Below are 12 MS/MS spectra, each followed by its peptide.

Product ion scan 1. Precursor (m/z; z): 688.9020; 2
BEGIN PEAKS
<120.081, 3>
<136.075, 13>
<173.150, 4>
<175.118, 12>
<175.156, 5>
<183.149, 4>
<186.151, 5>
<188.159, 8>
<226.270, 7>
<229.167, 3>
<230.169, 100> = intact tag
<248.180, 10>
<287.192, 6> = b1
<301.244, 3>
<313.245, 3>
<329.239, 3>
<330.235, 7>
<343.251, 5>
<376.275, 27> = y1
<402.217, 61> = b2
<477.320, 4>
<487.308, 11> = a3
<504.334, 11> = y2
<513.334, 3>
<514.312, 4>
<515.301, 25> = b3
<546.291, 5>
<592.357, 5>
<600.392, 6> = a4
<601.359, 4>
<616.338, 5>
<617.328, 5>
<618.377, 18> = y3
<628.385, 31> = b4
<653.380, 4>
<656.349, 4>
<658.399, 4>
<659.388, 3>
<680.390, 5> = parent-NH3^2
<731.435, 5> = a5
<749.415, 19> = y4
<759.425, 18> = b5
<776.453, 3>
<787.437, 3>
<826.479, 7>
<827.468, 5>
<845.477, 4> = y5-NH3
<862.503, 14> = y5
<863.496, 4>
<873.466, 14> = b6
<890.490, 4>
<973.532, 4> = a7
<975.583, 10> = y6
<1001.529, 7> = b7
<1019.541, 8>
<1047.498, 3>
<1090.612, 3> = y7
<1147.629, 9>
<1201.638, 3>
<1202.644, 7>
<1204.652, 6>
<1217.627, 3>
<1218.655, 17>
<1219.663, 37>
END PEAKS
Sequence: [TMT6plex]-GDILMNQK[TMT6plex]
Reliability: almost certain, 99%

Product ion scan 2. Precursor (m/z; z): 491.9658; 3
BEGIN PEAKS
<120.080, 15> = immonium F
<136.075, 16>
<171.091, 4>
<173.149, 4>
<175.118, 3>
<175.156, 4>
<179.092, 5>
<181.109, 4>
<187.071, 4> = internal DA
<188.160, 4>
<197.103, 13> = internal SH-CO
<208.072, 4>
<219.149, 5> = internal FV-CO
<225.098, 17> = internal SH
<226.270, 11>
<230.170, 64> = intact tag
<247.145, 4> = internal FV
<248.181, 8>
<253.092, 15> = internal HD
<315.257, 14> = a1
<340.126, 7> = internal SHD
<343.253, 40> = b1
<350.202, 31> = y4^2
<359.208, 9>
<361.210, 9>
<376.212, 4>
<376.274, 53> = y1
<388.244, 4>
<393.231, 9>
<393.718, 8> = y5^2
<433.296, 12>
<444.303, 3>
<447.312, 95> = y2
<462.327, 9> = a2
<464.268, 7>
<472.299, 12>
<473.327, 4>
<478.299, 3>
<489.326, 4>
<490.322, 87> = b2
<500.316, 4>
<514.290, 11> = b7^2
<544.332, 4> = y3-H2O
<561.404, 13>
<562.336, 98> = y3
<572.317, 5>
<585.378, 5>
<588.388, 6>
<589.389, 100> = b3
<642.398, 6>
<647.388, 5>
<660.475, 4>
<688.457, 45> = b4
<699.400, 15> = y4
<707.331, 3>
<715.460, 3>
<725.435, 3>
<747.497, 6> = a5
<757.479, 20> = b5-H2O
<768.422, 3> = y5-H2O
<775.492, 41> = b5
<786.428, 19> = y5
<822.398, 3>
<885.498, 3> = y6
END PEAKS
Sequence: [TMT6plex]-LFVVSHDAK[TMT6plex]
Reliability: almost certain, 99%

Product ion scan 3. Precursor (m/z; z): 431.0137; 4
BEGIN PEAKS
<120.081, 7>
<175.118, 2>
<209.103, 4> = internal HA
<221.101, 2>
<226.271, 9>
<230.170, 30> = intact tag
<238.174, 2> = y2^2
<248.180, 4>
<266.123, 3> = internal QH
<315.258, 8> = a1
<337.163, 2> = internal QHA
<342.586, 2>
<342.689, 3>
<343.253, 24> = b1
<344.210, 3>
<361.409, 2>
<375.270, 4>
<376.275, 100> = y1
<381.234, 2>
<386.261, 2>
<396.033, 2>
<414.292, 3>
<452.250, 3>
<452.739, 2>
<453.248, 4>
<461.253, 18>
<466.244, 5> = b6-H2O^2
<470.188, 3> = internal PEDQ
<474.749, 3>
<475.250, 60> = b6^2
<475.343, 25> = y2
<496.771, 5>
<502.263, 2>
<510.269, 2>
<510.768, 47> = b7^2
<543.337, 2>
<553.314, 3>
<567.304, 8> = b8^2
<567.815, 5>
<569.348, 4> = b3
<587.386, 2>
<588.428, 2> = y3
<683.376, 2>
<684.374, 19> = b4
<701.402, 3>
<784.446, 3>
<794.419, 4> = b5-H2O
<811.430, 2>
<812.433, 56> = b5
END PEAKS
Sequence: [TMT6plex]-IPEDQHALLVK[TMT6plex]
Reliability: almost certain, 99%

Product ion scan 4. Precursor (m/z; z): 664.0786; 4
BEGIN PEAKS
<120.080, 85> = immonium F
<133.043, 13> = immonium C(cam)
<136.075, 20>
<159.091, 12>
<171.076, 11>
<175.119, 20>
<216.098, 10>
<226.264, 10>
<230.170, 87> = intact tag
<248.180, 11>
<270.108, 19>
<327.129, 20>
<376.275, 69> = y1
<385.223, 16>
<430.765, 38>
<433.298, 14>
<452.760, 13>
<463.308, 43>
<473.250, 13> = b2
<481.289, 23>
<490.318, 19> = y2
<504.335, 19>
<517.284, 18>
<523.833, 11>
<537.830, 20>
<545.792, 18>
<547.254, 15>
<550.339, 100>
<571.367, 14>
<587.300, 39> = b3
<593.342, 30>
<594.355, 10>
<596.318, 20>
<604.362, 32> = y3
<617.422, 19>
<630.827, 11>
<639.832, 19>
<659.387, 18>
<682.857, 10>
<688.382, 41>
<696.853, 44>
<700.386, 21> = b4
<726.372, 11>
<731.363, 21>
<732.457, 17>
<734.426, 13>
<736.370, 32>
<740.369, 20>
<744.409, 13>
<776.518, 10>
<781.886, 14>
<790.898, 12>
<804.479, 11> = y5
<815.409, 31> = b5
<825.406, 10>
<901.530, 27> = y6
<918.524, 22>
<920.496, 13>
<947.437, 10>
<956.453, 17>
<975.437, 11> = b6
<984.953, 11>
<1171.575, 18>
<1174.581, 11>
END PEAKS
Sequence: [TMT6plex]-NENLDC[Carbamidomethyl]NSDSQVFPSLNNK[TMT6plex]
Reliability: almost certain, 99%

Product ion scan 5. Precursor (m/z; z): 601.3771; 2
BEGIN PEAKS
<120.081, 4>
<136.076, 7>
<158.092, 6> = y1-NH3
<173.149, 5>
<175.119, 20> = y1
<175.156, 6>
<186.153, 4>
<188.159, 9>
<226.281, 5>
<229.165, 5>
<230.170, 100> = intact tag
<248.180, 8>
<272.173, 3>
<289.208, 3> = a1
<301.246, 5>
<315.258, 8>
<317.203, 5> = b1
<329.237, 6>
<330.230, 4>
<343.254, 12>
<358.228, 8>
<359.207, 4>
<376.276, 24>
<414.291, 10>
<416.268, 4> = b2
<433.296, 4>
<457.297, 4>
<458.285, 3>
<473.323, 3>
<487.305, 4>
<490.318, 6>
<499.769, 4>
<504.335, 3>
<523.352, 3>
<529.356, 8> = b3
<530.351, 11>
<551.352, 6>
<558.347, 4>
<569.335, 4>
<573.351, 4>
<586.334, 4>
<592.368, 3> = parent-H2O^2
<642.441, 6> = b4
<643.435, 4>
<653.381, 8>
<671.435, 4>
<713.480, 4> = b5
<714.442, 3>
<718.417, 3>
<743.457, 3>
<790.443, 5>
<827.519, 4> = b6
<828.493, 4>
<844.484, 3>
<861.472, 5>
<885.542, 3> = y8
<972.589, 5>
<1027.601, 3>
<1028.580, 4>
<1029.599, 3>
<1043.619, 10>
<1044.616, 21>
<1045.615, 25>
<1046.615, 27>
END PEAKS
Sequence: [TMT6plex]-SVLIANTVR
Reliability: highly likely, 90%

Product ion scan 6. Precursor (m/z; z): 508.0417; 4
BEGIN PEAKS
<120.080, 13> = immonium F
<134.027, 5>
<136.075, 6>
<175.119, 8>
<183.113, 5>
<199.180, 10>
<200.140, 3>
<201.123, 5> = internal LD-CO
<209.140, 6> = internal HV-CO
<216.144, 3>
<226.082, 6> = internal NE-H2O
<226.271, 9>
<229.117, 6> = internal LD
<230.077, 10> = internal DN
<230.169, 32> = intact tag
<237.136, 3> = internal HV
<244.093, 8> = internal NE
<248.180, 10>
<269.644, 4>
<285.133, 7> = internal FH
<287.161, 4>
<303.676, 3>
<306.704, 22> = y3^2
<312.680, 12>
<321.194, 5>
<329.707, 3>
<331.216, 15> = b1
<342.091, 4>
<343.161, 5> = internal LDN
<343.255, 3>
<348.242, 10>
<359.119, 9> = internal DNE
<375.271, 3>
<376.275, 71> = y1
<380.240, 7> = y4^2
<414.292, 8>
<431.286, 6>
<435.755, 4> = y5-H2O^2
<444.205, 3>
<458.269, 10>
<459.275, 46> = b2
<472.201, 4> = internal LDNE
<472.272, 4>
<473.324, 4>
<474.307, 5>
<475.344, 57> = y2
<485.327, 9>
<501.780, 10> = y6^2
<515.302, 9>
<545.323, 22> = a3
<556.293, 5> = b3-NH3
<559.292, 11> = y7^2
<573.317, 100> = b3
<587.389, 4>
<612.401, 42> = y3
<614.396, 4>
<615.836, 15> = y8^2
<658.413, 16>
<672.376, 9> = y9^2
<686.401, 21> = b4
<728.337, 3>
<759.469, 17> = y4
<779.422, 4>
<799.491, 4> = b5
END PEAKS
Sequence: [TMT6plex]-TQNILLDNEFHVK[TMT6plex]
Reliability: almost certain, 99%

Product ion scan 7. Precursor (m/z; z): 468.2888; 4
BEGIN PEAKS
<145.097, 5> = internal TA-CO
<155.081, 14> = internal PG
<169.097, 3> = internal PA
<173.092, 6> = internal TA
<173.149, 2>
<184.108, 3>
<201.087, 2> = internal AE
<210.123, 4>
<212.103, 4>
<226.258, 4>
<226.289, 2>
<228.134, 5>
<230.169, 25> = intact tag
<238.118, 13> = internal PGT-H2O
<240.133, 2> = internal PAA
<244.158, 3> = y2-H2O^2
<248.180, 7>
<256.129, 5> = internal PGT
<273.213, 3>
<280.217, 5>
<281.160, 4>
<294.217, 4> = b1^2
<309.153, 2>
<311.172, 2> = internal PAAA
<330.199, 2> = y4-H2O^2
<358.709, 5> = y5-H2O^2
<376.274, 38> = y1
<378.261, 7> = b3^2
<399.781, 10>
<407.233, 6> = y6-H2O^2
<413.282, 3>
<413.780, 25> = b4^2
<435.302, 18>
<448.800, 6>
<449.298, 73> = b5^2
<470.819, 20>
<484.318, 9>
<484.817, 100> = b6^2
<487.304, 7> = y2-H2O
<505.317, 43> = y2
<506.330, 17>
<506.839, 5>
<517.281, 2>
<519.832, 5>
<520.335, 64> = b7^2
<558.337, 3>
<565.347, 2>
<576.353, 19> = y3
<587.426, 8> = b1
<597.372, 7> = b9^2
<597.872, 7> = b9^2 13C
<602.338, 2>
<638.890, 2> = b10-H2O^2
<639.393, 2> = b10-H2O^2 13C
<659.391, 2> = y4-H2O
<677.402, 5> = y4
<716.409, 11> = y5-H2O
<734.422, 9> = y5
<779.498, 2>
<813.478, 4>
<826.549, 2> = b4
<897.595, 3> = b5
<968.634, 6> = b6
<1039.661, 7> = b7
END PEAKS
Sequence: [TMT6plex]-K[TMT6plex]PAAAAAPGTAEK[TMT6plex]
Reliability: almost certain, 99%

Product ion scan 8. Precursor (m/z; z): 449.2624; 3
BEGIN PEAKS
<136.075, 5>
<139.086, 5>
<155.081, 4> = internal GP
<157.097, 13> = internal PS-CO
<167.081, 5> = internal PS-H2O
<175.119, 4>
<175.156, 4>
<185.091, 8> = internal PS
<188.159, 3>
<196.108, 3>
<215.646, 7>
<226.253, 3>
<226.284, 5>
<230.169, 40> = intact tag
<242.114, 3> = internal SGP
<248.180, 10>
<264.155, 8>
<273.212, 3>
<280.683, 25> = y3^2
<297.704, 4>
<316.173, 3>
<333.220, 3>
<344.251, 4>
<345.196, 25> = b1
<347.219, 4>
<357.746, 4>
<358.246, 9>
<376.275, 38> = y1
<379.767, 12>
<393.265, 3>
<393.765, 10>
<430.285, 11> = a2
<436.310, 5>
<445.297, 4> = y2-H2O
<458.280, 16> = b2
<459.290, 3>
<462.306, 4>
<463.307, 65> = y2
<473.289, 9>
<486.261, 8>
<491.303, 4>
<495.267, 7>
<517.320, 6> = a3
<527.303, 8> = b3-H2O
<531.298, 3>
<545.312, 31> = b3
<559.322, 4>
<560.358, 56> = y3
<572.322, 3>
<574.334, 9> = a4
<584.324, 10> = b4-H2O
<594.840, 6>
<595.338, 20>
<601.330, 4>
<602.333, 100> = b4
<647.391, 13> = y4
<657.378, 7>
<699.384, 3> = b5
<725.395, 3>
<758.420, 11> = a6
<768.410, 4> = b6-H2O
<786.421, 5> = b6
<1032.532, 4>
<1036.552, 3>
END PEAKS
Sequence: [TMT6plex]-DISGPSPSK[TMT6plex]
Reliability: almost certain, 99%

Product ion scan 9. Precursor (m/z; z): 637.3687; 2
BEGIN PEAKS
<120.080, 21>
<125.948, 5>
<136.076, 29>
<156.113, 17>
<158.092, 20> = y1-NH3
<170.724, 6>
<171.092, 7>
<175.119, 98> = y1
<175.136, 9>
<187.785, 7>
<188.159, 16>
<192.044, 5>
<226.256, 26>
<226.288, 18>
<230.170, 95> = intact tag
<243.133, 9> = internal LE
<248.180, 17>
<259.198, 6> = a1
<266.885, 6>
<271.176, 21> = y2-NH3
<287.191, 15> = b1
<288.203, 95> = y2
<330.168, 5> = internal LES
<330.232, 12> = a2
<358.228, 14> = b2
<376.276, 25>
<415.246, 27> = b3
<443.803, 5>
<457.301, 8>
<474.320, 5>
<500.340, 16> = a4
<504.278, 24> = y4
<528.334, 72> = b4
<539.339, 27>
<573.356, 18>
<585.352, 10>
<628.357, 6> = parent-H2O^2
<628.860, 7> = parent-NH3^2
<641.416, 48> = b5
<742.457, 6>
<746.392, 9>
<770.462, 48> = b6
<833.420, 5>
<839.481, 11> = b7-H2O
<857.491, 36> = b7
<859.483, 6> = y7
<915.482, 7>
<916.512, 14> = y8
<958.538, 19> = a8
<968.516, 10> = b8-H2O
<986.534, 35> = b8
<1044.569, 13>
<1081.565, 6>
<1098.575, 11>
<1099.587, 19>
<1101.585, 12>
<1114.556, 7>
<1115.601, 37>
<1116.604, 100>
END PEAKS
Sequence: [TMT6plex]-GAGLLESELR
Reliability: almost certain, 99%

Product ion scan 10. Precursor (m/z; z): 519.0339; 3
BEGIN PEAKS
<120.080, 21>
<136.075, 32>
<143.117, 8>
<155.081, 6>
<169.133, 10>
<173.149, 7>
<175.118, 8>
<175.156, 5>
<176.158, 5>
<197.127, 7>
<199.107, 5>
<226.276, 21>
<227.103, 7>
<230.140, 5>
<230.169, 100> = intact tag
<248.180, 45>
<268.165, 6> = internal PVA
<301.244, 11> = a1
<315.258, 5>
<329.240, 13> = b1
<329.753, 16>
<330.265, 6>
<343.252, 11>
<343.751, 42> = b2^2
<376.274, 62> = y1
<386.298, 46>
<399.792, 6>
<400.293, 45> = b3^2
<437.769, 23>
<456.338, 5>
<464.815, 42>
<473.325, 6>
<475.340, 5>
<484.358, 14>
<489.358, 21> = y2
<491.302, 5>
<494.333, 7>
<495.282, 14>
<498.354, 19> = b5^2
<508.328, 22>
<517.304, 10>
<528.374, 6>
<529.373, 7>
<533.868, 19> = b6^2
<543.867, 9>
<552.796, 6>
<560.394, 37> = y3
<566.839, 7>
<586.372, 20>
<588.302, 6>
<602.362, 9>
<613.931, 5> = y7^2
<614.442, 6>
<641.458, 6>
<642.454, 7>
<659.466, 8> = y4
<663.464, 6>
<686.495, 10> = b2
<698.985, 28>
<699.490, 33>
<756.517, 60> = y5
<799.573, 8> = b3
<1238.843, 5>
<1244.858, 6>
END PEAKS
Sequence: [TMT6plex]-VK[TMT6plex]IPVAIK[TMT6plex]
Reliability: almost certain, 99%

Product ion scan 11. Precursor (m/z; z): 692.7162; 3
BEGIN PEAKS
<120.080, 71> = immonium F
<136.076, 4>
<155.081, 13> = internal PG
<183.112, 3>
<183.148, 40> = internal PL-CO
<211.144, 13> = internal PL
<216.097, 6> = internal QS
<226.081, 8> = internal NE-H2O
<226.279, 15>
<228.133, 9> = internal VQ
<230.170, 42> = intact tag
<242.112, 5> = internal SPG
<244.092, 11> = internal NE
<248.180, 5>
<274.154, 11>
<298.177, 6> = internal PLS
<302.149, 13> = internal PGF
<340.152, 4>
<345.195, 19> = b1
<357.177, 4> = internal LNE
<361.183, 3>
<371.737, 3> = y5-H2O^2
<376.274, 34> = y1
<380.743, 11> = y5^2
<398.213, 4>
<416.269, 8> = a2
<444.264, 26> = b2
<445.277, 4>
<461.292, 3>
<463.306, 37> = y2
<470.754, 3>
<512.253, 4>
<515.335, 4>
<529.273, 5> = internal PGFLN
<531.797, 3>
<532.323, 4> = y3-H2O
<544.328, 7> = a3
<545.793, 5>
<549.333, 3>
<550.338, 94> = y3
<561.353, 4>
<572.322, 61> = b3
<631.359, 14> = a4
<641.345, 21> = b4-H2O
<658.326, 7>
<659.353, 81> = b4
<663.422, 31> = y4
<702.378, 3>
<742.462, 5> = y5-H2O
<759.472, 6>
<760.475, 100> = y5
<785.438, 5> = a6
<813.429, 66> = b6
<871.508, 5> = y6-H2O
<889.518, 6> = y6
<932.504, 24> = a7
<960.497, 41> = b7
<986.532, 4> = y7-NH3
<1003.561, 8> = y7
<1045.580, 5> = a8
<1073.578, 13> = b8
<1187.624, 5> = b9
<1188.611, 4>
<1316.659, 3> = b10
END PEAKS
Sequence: [TMT6plex]-DVQSPGFLNEPLSSK[TMT6plex]
Reliability: almost certain, 99%

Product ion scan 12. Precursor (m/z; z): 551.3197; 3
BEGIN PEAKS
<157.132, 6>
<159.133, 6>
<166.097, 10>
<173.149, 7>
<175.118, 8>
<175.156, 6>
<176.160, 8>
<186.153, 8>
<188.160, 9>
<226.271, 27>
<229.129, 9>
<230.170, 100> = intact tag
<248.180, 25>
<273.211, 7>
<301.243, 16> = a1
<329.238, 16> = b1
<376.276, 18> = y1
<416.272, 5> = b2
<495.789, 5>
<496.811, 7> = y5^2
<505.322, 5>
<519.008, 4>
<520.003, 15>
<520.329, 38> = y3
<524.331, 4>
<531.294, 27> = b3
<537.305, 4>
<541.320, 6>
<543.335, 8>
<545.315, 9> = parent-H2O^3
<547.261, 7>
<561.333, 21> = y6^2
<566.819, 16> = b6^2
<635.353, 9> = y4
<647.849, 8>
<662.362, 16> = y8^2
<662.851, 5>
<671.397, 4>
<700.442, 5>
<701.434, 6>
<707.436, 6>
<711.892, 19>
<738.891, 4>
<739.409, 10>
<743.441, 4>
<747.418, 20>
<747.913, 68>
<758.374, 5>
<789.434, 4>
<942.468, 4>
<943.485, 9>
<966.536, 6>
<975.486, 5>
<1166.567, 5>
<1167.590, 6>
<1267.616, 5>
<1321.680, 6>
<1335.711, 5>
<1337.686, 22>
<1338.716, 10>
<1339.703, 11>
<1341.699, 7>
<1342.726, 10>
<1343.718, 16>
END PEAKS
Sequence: [TMT6plex]-VSDEK[TMT6plex]DSGK[TMT6plex]
Reliability: almost certain, 99%

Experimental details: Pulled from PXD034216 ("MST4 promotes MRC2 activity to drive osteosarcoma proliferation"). organism=Homo sapiens. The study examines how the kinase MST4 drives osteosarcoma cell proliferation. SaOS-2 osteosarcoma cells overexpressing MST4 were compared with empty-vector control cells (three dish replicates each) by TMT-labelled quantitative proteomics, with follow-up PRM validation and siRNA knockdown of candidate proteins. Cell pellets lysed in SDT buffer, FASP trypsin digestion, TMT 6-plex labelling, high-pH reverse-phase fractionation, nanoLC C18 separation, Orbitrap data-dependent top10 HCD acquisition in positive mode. Experimental condition: strain: SaOS-2; material: osteosarcoma cells; tmt mix: MST4 overexpression and empty vector control, three replicates each. The digest was prepared with trypsin. Tandem mass spectra were obtained on Orbitrap Fusion by means of HCD fragmentation.